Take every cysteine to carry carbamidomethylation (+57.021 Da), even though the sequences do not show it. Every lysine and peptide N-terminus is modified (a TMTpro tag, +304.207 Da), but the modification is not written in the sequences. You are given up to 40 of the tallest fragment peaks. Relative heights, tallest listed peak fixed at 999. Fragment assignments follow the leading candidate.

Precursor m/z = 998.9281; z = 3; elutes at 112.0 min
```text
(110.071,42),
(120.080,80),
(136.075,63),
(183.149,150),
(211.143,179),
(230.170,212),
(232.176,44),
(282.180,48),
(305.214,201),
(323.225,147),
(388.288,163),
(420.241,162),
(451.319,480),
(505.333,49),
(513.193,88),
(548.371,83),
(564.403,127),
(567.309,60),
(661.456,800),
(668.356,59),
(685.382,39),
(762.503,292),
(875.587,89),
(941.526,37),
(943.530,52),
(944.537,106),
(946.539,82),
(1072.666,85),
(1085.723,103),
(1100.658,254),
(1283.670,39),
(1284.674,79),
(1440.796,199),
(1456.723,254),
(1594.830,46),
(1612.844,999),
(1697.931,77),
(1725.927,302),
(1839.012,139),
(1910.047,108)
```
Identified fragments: 451.319 -> y1 +K | 564.403 -> y2 +L | 661.456 -> y3 +P | 762.503 -> y4 +T | 875.587 -> y5 +I | 1085.723 -> y7 +PL | 420.241 -> b1 +D | 567.309 -> b2 +F | 668.356 -> b3 +T | 1100.658 -> b4 +K | 1440.796 -> b7 +PQD | 1612.844 -> b9 +GD | 1725.927 -> b10 +I | 1839.012 -> b11 +I | 1910.047 -> b12 +A | 1594.830 -> b9-18 | 1072.666 -> a4 | 1697.931 -> a10 | 183.149 -> int PL-28 | 211.143 -> int PL | 282.180 -> int IAP | 513.193 -> int PQDGD | 120.080 -> immonium F | 305.214 -> whole tag
Suggested sequence: DFTKPQDGDIIAPLITPLK
Assignment confidence: 0.99
Runners-up: n/a
Modified residues: only the fixed ones; Calculated monoisotopic mass: 2993.7623 Da; Mass error: +0.1 ppm; Bonds covered: 14 of 18; Protein: Deoxynucleoside triphosphate triphosphohydrolase SAMHD1 (Samhd1, Q60710); Protein positions: 619-637; Species: Mus musculus; Measured neutral mass: 2993.762 Da

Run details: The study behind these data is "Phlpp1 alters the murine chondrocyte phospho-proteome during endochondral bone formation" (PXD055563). Organism of origin: Mus musculus. Recorded for this sample: material: chondrocytes; extract: total protein (unenriched); fraction: 02. Protease: trypsin. Measured on Orbitrap Fusion Lumos.